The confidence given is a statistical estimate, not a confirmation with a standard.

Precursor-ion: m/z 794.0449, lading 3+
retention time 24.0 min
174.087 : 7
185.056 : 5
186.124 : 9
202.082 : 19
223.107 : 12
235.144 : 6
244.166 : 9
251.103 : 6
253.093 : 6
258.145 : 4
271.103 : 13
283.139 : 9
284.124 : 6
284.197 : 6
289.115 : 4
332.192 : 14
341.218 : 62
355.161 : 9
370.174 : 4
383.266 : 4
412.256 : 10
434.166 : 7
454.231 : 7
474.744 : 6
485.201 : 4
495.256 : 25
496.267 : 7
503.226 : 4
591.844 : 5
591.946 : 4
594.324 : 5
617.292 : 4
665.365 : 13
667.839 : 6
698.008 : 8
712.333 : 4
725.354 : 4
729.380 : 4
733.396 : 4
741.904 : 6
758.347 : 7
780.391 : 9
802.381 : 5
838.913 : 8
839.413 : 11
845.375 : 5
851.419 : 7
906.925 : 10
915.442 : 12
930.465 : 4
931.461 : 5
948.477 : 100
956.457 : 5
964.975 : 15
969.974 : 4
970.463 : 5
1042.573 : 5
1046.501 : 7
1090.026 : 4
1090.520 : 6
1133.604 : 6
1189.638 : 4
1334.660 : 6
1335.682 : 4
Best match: NSSYVH[+15.9949]GGLDSNGKPADAVYGQK (confidence 0.90)
PTMs: oxidation on H6 | Formula: C101H154N30O37 | Calculated mass: 2379.1091 Da | Cleavages seen: 15 of 22 | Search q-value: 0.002 | Protein match: Ras GTPase-activating protein-binding protein 1 (G3BP1, Q13283) | Residues: 37-59 | Observed mass: 2379.113 Da | Order taken from the database: N1-S2, G7-L9, S11-N12, G13-K14, G21-K23
Annotated peaks: 174.087 [a2] | 185.056 [b2-NH3] | 186.124 [internal GK] | 202.082 [b2] | 223.107 [internal SY-CO] | 251.103 [internal SY] | 258.145 [y2-NH3] | 271.103 [b3-H2O] | 284.124 [internal PAD] | 289.115 [b3] | 332.192 [y3] | 355.161 [internal PADA] | 434.166 [b4-H2O] | 454.231 [internal PADAV] | 474.744 [y9^2+] | 495.256 [y4] | 503.226 [internal SYVH[+15.9949]] | 594.324 [y5] | 617.292 [internal PADAVY] | 665.365 [y6] | 667.839 [y13^2+] | 698.008 [y20^3+] | 725.354 [y14^2+] | 780.391 [y7] | 838.913 [y17^2+] | 839.413 [y17^2+ iso1] | 851.419 [y8] | 906.925 [y18-NH3^2+] | 915.442 [y18^2+] | 930.465 [y9-H2O] | 931.461 [y9-NH3] | 948.477 [y9] | 956.457 [y19-NH3^2+] | 964.975 [y19^2+] | 1046.501 [y20^2+] | 1090.026 [y21^2+] | 1090.520 [y21^2+ iso1] | 1133.604 [y11] | 1334.660 [y13]

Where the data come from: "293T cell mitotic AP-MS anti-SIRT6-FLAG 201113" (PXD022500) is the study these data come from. The sample was prepared from Homo sapiens. Sample conditions: strain: HEK293T; material: cells; treatment: paclitaxel (mitotic arrest); time: mitosis; medium: DMEM with 10% fetal bovine serum; extract: anti-FLAG immunoprecipitation, in-gel digest. Protein cleavage by trypsin. Run on Q Exactive HF, fragmented with HCD.